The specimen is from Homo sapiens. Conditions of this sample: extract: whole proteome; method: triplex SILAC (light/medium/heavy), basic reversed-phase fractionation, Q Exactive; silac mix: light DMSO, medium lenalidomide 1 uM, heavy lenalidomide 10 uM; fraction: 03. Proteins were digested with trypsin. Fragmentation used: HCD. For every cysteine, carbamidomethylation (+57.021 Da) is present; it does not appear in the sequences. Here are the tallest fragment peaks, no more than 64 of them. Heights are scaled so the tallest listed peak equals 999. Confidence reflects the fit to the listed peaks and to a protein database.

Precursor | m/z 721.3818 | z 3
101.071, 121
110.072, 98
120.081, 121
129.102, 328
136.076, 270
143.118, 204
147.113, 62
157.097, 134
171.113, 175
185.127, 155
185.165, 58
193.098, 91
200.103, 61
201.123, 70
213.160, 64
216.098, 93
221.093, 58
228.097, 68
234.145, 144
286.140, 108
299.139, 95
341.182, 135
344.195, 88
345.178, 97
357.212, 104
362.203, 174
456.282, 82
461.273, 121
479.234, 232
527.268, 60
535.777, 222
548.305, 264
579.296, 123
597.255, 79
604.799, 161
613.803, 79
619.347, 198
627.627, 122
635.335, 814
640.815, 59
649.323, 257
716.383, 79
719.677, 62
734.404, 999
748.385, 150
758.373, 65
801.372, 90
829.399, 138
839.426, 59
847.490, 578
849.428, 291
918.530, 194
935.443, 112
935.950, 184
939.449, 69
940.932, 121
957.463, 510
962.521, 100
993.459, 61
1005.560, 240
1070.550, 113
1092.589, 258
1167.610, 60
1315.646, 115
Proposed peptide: GVSQEKEAQISSAIVSSVQSK, probability 0.99
Precursor mass error: +0.4 ppm | Protein: Splicing factor, suppressor of white-apricot homolog (SFSWAP, Q12872) | Residues: 907-927 | Species: Homo sapiens | Neutral mass: 2161.124 Da
Assigned peaks: 147.113 y1 | 234.145 y2 | 362.203 y3 | 461.273 y4 | 548.305 y5 | 635.335 y6 | 734.404 y7 | 847.490 y8 | 918.530 y9 | 1005.560 y10 | 1092.589 y11 | 157.097 b2 | 758.373 b7 | 829.399 b8 | 957.463 b9 | 479.234 b9++ | 1070.550 b10 | 535.777 b10++ | 579.296 b11++ | 1315.646 b13 | 344.195 y3-H2O | 345.178 y3-NH3 | 939.449 b9-H2O | 527.268 b10-NH3++ | 613.803 b12-H2O++ | 649.323 b13-H2O++ | 129.102 a2 | 185.127 internal AI | 185.165 internal IV-CO | 200.103 internal AQ | 201.123 internal IS | 213.160 internal IV | 216.098 internal SQ | 101.071 imm(Q)